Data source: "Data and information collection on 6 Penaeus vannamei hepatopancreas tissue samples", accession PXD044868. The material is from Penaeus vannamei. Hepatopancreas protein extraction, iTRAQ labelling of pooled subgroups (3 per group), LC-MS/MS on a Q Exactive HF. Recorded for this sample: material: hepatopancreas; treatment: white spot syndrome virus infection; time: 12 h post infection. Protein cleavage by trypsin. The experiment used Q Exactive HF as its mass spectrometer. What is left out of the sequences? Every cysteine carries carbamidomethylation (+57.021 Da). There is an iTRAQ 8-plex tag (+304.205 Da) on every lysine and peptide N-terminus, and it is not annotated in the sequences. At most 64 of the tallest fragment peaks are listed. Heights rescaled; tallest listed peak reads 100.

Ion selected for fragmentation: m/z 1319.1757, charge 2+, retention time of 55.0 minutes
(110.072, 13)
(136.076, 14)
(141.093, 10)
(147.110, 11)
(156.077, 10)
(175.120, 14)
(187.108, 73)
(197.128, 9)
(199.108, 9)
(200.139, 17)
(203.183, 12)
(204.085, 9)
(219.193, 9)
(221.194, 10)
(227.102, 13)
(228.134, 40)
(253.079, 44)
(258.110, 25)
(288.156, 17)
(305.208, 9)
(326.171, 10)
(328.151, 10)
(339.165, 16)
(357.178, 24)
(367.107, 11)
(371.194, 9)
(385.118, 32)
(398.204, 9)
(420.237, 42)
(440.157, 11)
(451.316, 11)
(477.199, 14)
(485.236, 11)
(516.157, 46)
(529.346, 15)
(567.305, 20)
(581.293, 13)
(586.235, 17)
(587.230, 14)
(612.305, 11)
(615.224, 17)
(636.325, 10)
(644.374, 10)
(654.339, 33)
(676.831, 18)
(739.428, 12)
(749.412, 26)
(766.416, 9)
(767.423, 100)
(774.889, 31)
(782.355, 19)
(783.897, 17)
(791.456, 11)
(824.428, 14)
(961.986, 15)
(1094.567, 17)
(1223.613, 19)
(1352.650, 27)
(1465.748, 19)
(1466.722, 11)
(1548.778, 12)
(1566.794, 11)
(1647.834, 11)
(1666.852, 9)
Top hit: DFSLPTEEELTVQEINISTPA
Posterior probability: 99%
Next best: n/a
Molecular formula: C109[13C]7H185N26[15N]O42 | Backbone bonds with an ion: 11 of 20 | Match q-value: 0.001 | Species: Penaeus vannamei | Measured neutral mass: 2636.337 Da | Residues whose order the peaks leave open: P5-E7, V12-S18, P20-A21
Interpreted peaks: y2 = 187.108; y3 = 288.156; internal-PTE = 328.151; y4-H2O = 357.178; internal-QEI = 371.194; b1 = 420.237; internal-QEIN = 485.236; b2 = 567.305; internal-PTEEE = 586.235; b3-H2O = 636.325; b3 = 654.339; a4 = 739.428; b4-H2O = 749.412; b4 = 767.423; b7 = 1094.567; b8 = 1223.613; b9 = 1352.650; b10 = 1465.748; b11-H2O = 1548.778; b11 = 1566.794; b12-H2O = 1647.834